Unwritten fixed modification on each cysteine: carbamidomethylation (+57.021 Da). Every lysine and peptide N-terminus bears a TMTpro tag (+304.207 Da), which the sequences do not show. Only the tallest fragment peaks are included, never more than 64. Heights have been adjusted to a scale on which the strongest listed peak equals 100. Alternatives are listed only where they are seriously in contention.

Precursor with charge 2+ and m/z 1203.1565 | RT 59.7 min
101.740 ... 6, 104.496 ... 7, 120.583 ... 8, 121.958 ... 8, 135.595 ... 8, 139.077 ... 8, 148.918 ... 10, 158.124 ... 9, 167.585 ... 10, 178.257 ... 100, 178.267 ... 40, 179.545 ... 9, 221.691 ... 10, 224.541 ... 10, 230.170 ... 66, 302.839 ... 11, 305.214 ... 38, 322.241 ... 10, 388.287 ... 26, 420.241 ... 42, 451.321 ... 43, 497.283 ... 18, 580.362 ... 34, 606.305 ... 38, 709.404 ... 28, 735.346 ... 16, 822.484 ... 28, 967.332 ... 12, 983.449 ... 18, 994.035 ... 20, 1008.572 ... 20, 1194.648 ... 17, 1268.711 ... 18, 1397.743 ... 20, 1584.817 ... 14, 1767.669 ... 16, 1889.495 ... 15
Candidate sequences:
#1 DADETKEWIEEK 99%
Calculated mass: 2404.2944 Da
Precursor error: +1.7 ppm
Matched intensity: 42%
Taxon: Mus musculus
Stretches of unproven order: A2-D3, T5-K6
Peaks accounted for: 451.321 -> y1 | 580.362 -> y2 | 709.404 -> y3 | 822.484 -> y4 | 1008.572 -> y5 | 420.241 -> b1 | 606.305 -> b3 | 735.346 -> b4 | 1268.711 -> b6 | 1397.743 -> b7 | 1194.648 -> precursor-17^2 | 305.214 -> cleaved tag

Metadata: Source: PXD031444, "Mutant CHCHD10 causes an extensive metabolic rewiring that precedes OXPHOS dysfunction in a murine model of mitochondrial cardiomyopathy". The sample under study is from Mus musculus. The sample: material: heart. Digestion protease: trypsin. The fragmentation method was HCD, and the measurements were made on Orbitrap Fusion Lumos.